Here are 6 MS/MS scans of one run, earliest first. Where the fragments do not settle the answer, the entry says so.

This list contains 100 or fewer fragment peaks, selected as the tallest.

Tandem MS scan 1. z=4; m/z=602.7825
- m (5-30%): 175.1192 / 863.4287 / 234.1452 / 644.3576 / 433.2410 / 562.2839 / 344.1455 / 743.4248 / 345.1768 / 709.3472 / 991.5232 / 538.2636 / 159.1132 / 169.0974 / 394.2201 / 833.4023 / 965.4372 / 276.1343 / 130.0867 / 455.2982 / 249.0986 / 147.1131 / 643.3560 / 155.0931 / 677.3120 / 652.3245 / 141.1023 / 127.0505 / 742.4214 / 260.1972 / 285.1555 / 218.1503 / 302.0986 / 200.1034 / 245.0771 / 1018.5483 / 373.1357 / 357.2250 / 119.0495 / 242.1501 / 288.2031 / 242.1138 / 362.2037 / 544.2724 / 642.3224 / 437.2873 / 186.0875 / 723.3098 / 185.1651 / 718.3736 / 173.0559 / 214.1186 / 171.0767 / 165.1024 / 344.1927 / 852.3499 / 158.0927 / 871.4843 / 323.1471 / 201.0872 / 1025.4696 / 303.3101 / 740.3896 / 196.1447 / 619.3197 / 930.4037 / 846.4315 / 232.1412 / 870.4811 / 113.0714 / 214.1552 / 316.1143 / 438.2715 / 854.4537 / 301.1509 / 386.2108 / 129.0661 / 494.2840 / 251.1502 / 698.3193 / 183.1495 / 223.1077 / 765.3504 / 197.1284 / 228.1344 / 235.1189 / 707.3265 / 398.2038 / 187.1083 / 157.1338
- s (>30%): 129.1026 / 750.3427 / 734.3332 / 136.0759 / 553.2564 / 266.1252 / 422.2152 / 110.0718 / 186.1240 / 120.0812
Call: unidentified

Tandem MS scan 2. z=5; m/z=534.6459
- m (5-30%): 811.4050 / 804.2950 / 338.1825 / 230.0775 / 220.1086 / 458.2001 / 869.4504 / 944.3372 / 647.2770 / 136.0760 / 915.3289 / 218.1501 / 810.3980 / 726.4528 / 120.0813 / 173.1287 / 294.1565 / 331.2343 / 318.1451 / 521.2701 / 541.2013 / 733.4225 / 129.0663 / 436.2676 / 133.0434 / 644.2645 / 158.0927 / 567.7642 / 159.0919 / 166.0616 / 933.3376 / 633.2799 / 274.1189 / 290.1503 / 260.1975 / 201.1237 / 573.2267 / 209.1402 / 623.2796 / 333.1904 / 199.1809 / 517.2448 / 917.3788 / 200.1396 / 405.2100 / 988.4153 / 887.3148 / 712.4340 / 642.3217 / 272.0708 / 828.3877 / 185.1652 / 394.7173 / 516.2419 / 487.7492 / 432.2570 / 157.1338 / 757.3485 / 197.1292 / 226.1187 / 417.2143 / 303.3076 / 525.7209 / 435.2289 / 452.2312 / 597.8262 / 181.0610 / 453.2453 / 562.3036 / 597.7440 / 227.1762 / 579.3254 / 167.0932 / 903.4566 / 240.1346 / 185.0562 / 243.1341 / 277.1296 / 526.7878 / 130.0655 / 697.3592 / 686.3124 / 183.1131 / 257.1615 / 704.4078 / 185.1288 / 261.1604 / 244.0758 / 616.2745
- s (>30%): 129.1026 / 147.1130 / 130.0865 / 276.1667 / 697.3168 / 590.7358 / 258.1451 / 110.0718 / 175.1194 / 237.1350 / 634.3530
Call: VHK[Carbamidomethyl]EC[Carbamidomethyl]C[Carbamidomethyl]HGDLLEC[Carbamidomethyl]ADDRADLAK, probability 10%; or VHKEC[Carbamidomethyl]C[Carbamidomethyl]H[Carbamidomethyl]GDLLEC[Carbamidomethyl]ADDRADLAK, probability 10%; or [Carbamidomethyl]-VHKEC[Carbamidomethyl]C[Carbamidomethyl]HGDLLEC[Carbamidomethyl]ADDRADLAK, probability 10%; or VH[Carbamidomethyl]KEC[Carbamidomethyl]C[Carbamidomethyl]HGDLLEC[Carbamidomethyl]ADDRADLAK, probability 5%
Localization is not certain.
Peak identities for the first candidate:
147.11  y1
218.15  y2
331.23  y3
394.72  y7^2
903.46  y8
452.23  y8^2
487.75  y9^2
567.76  y10^2
237.14  b2
590.74  b9^2
647.28  b10^2
129.10  y1-18
130.09  y1-17
200.14  y2-18
201.12  y2-17
623.28  y11-18^2
209.14  a2
458.20  int ADDR
110.07  immonium H
133.04  immonium C(cam)

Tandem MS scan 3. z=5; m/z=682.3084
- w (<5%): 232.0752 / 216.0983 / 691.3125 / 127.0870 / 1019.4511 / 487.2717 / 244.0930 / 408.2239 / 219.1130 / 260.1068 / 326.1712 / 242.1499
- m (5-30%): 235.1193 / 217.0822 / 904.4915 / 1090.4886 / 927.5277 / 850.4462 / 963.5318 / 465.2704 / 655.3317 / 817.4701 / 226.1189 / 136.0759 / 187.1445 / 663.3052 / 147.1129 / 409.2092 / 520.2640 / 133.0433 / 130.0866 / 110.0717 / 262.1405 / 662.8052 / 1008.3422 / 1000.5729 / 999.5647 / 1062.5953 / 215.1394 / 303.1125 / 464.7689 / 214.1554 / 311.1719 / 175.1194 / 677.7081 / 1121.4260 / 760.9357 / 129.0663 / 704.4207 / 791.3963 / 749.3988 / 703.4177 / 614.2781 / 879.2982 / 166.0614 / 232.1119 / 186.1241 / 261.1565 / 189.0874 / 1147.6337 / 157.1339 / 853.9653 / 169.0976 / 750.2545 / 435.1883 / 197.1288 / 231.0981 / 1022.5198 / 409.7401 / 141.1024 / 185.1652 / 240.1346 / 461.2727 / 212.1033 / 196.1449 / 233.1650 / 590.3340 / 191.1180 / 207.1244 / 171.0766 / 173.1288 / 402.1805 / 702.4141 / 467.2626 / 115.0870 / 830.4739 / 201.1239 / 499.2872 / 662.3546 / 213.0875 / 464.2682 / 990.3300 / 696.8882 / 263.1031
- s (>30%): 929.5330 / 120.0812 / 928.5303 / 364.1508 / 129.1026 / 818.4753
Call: [Carbamidomethyl]-LAKEYEATLEEC[Carbamidomethyl]C[Carbamidomethyl]AKDDPHAC[Carbamidomethyl]YSTVFDK, probability 35%
Peak identities:
147.11  y1
262.14  y2
409.21  y3
1019.45  y8
1090.49  y9
614.28  y10^2
662.81  y11^2
242.15  b2
499.29  b4
662.35  b5
791.40  b6
129.10  y1-18
130.09  y1-17
214.16  a2
364.15  int YEA
110.07  immonium H
120.08  immonium F
133.04  immonium C(cam)
136.08  immonium Y
663.31  y11^2+i

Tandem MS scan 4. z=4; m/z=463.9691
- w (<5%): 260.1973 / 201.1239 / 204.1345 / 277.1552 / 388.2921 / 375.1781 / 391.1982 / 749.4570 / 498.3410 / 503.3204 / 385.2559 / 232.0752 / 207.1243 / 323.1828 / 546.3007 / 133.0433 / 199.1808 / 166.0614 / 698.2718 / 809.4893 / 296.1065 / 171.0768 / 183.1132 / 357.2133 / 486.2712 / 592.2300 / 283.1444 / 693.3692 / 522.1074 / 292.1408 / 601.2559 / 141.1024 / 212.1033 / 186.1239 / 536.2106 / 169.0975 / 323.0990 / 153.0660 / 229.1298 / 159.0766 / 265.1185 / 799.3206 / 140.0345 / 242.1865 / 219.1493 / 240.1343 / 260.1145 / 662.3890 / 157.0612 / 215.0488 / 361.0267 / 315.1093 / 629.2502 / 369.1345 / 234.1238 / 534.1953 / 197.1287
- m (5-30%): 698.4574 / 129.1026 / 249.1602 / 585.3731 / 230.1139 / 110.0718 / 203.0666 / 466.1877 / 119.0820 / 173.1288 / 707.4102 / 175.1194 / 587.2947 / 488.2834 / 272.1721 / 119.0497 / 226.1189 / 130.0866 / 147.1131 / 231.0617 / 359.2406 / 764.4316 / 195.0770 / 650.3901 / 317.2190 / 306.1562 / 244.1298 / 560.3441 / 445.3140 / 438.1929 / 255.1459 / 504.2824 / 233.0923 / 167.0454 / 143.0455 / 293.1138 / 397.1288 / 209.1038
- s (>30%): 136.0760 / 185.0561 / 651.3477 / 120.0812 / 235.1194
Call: DDPHAC[Carbamidomethyl]YSTVFDK[Carbamidomethyl]LK, probability 35%; or DDPH[Carbamidomethyl]AC[Carbamidomethyl]YSTVFDKLK, probability 15%
Localization is not certain.
Peak identities for the first candidate:
147.11  y1
260.20  y2
445.31  y3
560.34  y4
707.41  y5
231.06  b2
233.09  b4^2
536.21  b5
129.10  y1-18
130.09  y1-17
242.19  y2-18
203.07  a2
306.16  int PHA
369.13  int HAC[Carbamidomethyl]
466.19  int PHAC[Carbamidomethyl]
629.25  int PHAC[Carbamidomethyl]Y
110.07  immonium H
120.08  immonium F
133.04  immonium C(cam)
136.08  immonium Y

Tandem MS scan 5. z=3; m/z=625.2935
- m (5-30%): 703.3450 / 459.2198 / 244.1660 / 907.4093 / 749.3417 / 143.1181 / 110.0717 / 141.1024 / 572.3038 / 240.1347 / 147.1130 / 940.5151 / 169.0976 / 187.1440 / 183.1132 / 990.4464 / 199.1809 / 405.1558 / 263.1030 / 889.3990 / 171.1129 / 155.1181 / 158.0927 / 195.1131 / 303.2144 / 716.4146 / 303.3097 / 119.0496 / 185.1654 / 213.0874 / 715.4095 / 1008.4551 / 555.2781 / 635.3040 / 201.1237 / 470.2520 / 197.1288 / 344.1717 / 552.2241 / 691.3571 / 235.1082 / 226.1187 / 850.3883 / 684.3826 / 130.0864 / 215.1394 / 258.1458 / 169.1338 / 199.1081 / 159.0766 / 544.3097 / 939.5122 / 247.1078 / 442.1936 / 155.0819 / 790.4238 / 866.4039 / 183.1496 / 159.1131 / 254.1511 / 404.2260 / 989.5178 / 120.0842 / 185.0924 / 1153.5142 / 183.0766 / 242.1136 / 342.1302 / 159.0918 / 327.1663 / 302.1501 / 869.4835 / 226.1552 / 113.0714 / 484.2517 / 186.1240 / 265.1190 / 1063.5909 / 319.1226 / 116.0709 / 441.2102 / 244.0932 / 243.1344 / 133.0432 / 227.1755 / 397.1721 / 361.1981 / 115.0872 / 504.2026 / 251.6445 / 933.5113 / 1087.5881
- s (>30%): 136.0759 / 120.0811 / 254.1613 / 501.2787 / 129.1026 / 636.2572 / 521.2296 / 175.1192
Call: [Carbamidomethyl]-KGTDIMYTGTLDC[Carbamidomethyl]WR, probability 60%; or K[Carbamidomethyl]GTDIMYTGTLDC[Carbamidomethyl]WR, probability 15%
Localization is not certain.
Peak identities for the first candidate:
175.12  y1
361.20  y2
521.23  y3
636.26  y4
749.34  y5
850.39  y6
907.41  y7
1008.46  y8
186.12  b1
459.22  b4
572.30  b5
703.35  b6
866.40  b7
158.09  y1-17
344.17  y2-17
504.20  y3-17
889.40  y7-18
990.45  y8-18
1153.51  y9-18
226.12  b2-17
113.07  b2-18^2
327.17  b3-17
441.21  b4-18
442.19  b4-17
555.28  b5-17
544.31  a5
133.04  immonium C(cam)
136.08  immonium Y
159.09  immonium W

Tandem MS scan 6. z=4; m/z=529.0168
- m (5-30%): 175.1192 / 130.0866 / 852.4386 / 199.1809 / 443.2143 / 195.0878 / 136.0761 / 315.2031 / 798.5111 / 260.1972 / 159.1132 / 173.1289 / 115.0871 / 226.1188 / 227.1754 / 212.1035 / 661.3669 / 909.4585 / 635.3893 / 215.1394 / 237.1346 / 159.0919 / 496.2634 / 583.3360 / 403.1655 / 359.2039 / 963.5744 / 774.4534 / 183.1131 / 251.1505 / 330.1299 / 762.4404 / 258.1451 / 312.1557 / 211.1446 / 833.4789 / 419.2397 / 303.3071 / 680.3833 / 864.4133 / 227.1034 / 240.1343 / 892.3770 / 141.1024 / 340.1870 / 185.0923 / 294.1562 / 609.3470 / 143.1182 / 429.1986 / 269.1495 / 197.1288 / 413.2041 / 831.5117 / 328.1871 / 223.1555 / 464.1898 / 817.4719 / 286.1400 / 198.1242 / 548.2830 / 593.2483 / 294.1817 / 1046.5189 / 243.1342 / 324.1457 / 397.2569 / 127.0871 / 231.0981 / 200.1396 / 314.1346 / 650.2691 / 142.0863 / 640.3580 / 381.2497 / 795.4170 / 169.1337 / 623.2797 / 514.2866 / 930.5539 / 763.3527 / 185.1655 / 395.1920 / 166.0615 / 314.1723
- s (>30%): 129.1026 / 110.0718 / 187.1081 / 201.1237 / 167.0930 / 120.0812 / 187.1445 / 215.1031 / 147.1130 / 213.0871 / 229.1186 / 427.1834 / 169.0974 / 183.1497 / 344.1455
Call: VDIDVPDVDVH[Carbamidomethyl]GPDWHLK, probability 60%; or VDIDVPDVDVHGPD[Carbamidomethyl]WHLK, probability 10%
Localization is not certain.
Peak identities for the first candidate:
147.11  y1
260.20  y2
397.26  y3
583.34  y4
795.42  y6
852.44  y7
1046.52  y8
215.10  b2
328.19  b3
443.21  b4
129.10  y1-18
130.09  y1-17
187.11  a2
312.16  int DVP
314.17  int VDV
330.13  int DVD
344.15  int DID
427.18  int DVPD
429.20  int DVDV
464.19  int H[Carbamidomethyl]GPD
110.07  immonium H
159.09  immonium W

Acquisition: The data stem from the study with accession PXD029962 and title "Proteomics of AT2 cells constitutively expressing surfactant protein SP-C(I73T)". The material is from Mus musculus. Digestion was done with trypsin. Mass spectrometer Q Exactive HF, fragmentation HCD.